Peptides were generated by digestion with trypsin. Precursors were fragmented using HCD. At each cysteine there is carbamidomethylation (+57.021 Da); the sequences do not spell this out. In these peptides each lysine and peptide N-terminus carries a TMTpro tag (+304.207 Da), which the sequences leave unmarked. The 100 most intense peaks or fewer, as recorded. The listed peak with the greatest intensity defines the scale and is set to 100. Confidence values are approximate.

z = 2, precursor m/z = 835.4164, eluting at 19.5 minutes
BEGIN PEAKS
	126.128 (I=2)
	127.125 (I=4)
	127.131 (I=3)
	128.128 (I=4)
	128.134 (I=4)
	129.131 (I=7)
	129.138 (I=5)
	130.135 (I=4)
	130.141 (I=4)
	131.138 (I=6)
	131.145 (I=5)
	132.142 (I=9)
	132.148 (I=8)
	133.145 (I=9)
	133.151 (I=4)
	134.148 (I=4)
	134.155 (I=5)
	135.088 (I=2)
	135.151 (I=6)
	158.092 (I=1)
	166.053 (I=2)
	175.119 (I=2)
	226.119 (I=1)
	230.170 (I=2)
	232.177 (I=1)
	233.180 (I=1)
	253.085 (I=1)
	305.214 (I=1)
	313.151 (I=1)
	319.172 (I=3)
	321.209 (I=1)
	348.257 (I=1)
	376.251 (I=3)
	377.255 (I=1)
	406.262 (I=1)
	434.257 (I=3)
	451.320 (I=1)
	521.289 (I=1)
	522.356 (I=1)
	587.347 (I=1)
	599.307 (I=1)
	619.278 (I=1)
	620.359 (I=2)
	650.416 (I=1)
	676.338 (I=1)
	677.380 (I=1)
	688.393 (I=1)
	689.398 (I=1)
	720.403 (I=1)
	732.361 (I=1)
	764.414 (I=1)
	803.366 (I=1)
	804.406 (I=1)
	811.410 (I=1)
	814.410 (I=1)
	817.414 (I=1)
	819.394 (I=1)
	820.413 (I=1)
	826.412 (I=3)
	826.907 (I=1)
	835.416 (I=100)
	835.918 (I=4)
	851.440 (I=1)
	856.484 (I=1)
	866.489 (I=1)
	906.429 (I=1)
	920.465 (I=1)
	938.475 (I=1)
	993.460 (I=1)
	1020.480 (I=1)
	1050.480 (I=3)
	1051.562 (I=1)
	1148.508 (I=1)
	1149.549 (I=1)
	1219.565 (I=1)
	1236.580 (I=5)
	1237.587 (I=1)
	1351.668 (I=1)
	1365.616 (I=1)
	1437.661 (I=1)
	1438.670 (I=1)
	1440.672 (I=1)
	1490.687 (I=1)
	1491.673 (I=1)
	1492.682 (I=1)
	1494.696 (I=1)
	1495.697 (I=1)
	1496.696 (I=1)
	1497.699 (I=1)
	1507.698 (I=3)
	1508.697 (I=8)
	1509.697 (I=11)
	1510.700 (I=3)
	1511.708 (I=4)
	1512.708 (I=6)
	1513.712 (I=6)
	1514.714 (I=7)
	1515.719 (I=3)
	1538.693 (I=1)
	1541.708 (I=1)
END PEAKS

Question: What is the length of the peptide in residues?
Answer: 14 residues long.

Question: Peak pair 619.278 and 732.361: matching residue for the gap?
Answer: gap=113.083; residue=leucine or isoleucine (L/I); residue mass=113.084

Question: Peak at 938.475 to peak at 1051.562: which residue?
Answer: Observed 113.087, residue mass 113.084, matched to leucine or isoleucine (L/I).

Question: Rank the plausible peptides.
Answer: ESVGSSSLGNEGSR - 99%

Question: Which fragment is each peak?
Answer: 175.119 -> y1 | 319.172 -> y3 | 619.278 -> y6 | 732.361 -> y7 | 819.394 -> y8 | 906.429 -> y9 | 993.460 -> y10 | 1050.480 -> y11 | 1149.549 -> y12 | 1236.580 -> y13 | 434.257 -> b1 | 521.289 -> b2 | 620.359 -> b3 | 677.380 -> b4 | 764.414 -> b5 | 851.440 -> b6 | 938.475 -> b7 | 1051.562 -> b8 | 1351.668 -> b11 | 158.092 -> y1-NH3 | 1219.565 -> y13-NH3 | 920.465 -> b7-H2O | 406.262 -> a1 | 826.412 -> parent-H2O(2+) | 835.416 -> parent(2+) | 305.214 -> cleaved tag | 126.128 -> reporter | 127.125 -> reporter | 127.131 -> reporter | 128.128 -> reporter | 128.134 -> reporter | 129.131 -> reporter | 129.138 -> reporter | 130.135 -> reporter | 130.141 -> reporter | 131.138 -> reporter | 131.145 -> reporter | 132.142 -> reporter | 132.148 -> reporter | 133.145 -> reporter | 133.151 -> reporter | 134.148 -> reporter | 134.155 -> reporter | 135.151 -> reporter | 826.907 -> parent-H2O(2+) iso1 | 835.918 -> parent(2+) iso1 | 1237.587 -> y13 iso1

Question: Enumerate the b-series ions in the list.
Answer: b1, b2, b3, b4, b5, b6, b7, b8 and b11.